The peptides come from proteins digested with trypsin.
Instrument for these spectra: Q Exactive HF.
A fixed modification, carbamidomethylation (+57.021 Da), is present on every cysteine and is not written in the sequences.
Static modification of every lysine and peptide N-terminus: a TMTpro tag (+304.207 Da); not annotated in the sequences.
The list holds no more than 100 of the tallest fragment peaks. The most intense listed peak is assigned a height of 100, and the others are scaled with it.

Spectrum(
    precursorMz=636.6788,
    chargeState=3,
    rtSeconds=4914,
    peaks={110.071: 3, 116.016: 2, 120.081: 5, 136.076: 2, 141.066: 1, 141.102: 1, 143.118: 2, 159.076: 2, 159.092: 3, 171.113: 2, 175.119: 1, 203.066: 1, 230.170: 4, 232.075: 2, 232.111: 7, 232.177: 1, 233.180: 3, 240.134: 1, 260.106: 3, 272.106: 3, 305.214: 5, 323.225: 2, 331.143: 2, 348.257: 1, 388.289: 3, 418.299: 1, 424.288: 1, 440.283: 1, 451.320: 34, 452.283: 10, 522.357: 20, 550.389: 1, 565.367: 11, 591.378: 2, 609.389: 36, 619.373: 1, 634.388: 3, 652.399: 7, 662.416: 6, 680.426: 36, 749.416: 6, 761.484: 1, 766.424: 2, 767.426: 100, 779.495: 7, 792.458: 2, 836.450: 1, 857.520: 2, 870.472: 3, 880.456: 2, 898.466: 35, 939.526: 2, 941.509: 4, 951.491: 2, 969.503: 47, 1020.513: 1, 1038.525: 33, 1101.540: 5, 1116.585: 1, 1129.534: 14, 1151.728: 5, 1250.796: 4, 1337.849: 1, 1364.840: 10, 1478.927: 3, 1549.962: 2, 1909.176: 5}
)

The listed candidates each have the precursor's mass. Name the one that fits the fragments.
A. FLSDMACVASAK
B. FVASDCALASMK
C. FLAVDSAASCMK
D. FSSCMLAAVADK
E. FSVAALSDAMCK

FLSDMACVASAK (A). For the b and y ions, the match counts are 13 for A, 2 for B, 3 for C, 3 for D and 2 for E.

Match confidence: confident, 99%
Explained peaks:
m/z 120.081: imm. F
m/z 141.066: int AS-H2O
m/z 143.118: int VA-CO
m/z 159.076: int AS
m/z 171.113: int VA
m/z 203.066: int SD
m/z 232.075: int AC
m/z 232.111: int CV-CO
m/z 260.106: int CV
m/z 305.214: tag ion
m/z 331.143: int ACV
m/z 424.288: a1
m/z 451.320: y1
m/z 452.283: b1
m/z 522.357: y2
m/z 565.367: b2
m/z 591.378: y3-H2O
m/z 609.389: y3
m/z 634.388: b3-H2O
m/z 652.399: b3
m/z 662.416: y4-H2O
m/z 680.426: y4
m/z 749.416: b4-H2O
m/z 761.484: y5-H2O
m/z 767.426: b4
m/z 779.495: y5
m/z 870.472: a5
m/z 880.456: b5-H2O
m/z 898.466: b5
m/z 939.526: y6
m/z 941.509: a6
m/z 951.491: b6-H2O
m/z 969.503: b6
m/z 1101.540: a7
m/z 1129.534: b7